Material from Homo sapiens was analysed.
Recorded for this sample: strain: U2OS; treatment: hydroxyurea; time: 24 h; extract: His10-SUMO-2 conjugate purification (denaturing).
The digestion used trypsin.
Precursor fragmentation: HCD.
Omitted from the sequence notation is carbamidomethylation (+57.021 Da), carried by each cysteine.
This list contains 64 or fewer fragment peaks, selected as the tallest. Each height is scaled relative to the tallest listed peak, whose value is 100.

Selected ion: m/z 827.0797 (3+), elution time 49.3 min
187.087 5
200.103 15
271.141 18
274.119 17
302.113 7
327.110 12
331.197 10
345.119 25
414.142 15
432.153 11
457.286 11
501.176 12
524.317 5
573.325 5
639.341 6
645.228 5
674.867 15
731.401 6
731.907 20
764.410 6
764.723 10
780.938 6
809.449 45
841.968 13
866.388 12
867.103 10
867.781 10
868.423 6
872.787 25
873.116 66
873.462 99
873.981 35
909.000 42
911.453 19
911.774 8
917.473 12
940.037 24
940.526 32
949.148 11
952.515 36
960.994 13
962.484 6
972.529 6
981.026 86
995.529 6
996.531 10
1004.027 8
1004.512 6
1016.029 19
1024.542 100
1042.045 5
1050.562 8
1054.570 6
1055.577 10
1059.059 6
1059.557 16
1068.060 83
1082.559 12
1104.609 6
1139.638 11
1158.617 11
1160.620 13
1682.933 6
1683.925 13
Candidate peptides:
#1 [Carbamyl]-DWSSGSAQGVIAAAQHRQEGPRK (0.99)
Modified residues: carbamylation on the N-terminus
Elemental formula: C103H163N37O35
Monoisotopic mass: 2478.2112 Da
Share of listed intensity explained: 50%
Cleavages seen: 11 of 22
Source protein: Transcription factor 20 (TCF20, Q9UGU0)
Protein positions: 1099-1121
Precursor neutral mass: 2478.217 Da
Stretches of unproven order: D1-W2, A7-Q8, A13-E19, G20-K23
Fragment assignments:
187.087 5 ?
200.103 15 internal-AQ
271.141 18 internal-AAQ
274.119 17 internal-WS
302.113 7 ?
327.110 12 b2-18
331.197 10 ?
345.119 25 b2
414.142 15 b3-18
432.153 11 b3
457.286 11 y4
501.176 12 b4-18
524.317 5 ?
573.325 5 ?
639.341 6 y11^2
645.228 5 b6-18
674.867 15 y12^2
731.401 6 y13^2
731.907 20 ?
764.410 6 ?
764.723 10 ?
780.938 6 y14^2
809.449 45 y15^2
841.968 13 ?
866.388 12 ?
867.103 10 ?
867.781 10 ?
868.423 6 ?
872.787 25 ?
873.116 66 ?
873.462 99 ?
873.981 35 ?
909.000 42 y17^2
911.453 19 ?
911.774 8 ?
917.473 12 ?
940.037 24 ?
940.526 32 ?
949.148 11 ?
952.515 36 y18^2
960.994 13 ?
962.484 6 ?
972.529 6 ?
981.026 86 y19^2
995.529 6 ?
996.531 10 ?
1004.027 8 ?
1004.512 6 ?
1016.029 19 y20-17^2
1024.542 100 y20^2
1042.045 5 ?
1050.562 8 ?
1054.570 6 ?
1055.577 10 ?
1059.059 6 y21-18^2
1059.557 16 y21-17^2
1068.060 83 y21^2
1082.559 12 ?
1104.609 6 ?
1139.638 11 ?
1158.617 11 ?
1160.620 13 ?
1682.933 6 ?
1683.925 13 ?